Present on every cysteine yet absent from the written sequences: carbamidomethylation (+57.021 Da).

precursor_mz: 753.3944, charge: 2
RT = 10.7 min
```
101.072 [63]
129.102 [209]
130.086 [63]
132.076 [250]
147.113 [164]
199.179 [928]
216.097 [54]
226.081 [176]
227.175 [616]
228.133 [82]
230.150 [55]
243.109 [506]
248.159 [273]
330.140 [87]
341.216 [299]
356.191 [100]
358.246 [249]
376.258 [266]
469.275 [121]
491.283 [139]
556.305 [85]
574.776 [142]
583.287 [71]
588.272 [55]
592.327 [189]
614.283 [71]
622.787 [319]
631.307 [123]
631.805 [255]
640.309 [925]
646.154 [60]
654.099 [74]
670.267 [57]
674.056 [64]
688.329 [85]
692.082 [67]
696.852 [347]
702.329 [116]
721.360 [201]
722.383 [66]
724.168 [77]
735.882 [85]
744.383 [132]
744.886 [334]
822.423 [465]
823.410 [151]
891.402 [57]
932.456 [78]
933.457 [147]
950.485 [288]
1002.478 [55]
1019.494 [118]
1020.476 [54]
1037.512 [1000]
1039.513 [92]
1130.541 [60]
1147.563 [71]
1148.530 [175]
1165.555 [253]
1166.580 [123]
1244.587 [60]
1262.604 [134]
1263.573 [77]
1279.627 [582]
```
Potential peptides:
1. LLNQSQTETDKTK: confident
PTMs: none | Formula: C62H108N18O25 | Monoisotopic mass: 1504.7733 Da | Backbone bonds with an ion: 12 of 12 | Protein match: Oligopeptide-binding protein OppA (oppA, P24141) | Protein positions: 480-492 | Taxon: Bacillus subtilis | Precursor neutral mass: 1504.774 Da | Order not shown by the fragments: none
Labelled peaks: 101.07: imm. Q, 129.10: y1-H2O, 130.09: y1-NH3, 147.11: y1, 199.18: a2, 216.10: int QS, 227.18: b2, 228.13: int LN, 230.15: y2-H2O, 243.11: int NQ, 248.16: y2, 330.14: int NQS, 341.22: b3, 356.19: int LNQ, 358.25: y3-H2O, 376.26: y3, 469.28: b4, 491.28: y4, 556.31: b5, 574.78: y10-NH3(2+), 583.29: y10(2+), 592.33: y5, 631.31: y11-H2O(2+), 631.81: y11-NH3(2+), 640.31: y11(2+), 688.33: y12-NH3(2+), 696.85: y12(2+), 721.36: y6, 744.38: parent-H2O(2+), 744.89: parent-NH3(2+), 822.42: y7, 932.46: y8-H2O, 933.46: y8-NH3, 950.49: y8, 1019.49: y9-H2O, 1020.48: y9-NH3, 1037.51: y9, 1130.54: b10, 1147.56: y10-H2O, 1148.53: y10-NH3, 1165.56: y10, 1262.60: y11-NH3, 1279.63: y11

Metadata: Sample from Bacillus subtilis. The digestion used trypsin. Analysis was carried out on Q Exactive.